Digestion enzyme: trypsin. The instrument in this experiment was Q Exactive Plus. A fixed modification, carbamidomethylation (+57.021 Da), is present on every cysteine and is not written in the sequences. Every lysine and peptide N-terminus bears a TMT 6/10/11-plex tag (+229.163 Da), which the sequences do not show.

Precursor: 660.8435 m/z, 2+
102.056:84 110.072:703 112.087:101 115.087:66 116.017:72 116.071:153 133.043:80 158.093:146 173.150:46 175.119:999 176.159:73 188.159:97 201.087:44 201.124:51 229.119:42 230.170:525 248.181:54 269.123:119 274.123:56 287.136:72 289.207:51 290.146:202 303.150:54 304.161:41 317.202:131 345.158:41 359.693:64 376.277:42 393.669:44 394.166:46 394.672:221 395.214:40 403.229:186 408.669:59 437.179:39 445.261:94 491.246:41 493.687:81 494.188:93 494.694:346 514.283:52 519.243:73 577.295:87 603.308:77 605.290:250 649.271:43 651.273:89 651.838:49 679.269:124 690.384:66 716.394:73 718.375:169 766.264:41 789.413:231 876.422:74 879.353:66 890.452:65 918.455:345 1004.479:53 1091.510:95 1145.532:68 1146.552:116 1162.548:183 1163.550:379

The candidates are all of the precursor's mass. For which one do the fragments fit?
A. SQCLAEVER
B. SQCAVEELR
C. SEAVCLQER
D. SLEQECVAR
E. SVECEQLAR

A, i.e. SQCLAEVER. Compare the matched b and y ions: 13 for A, 8 for B, 5 for C, 4 for D and 4 for E.

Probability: 0.99
Assignments: Imm-E = 102.056, Imm-R-NH3 = 112.087, Imm-C(cam) = 133.043, y1-NH3 = 158.093, y1 = 175.119, whole tag = 230.170, y2-NH3 = 287.136, a1 = 289.207, y2 = 304.161, b1 = 317.202, int CLA = 345.158, y3 = 403.229, b2 = 445.261, a3 = 577.295, y5 = 603.308, b3 = 605.290, p-H2O++ = 651.838, a4 = 690.384, y6 = 716.394, b4 = 718.375, b5 = 789.413, y7 = 876.422, b6 = 918.455, y8 = 1004.479